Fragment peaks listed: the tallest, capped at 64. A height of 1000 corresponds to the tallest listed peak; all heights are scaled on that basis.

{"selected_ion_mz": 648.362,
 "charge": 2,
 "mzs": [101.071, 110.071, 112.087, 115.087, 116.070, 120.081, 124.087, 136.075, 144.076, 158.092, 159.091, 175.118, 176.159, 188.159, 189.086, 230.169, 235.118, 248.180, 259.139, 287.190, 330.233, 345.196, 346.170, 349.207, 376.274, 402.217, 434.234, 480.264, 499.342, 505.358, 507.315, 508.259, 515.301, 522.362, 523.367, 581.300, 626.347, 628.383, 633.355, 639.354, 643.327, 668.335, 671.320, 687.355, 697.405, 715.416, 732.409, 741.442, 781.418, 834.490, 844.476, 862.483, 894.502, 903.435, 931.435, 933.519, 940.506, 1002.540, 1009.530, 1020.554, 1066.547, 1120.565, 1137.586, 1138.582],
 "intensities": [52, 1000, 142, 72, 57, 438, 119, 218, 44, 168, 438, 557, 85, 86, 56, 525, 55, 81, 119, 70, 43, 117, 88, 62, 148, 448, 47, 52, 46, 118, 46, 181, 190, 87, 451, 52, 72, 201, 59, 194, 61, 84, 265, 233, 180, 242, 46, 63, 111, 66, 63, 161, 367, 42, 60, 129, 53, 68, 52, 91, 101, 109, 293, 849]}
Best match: [TMT6plex]-GDILSFASTR
Estimated confidence: confident
Modifications: a TMT 6/10/11-plex tag on the N-terminus
Theoretical neutral mass: 1294.7084 Da
Share of listed intensity explained: 45%
Cleavages seen: 9 of 9
From protein: Activator 1 subunit 5 (NEMVEDRAFT_v1g166542, A7S523)
Observed mass: 1294.709 Da
Order not fixed by the main ion series: none
Ions assigned: imm R-17 112.087, imm F 120.081, y1-17 158.092, y1 175.118, intact tag 230.169, y2-17 259.139, b1 287.190, y3-17 346.170, b2 402.217, y4 434.234, b3 515.301, y5 581.300, b4 628.383, precursor-18^2 639.354, y6 668.335, b5-18 697.405, b5 715.416, y7 781.418, a6 834.490, b6-18 844.476, b6 862.483, y8 894.502, b7 933.519, b8-18 1002.540, y9 1009.530, b8 1020.554

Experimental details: Sample source (organism): Nematostella vectensis. Sample details: material: decellularized mesoglea (extracellular matrix). Enzymatic digestion was performed using trypsin. What were the spectra measured on? Q Exactive.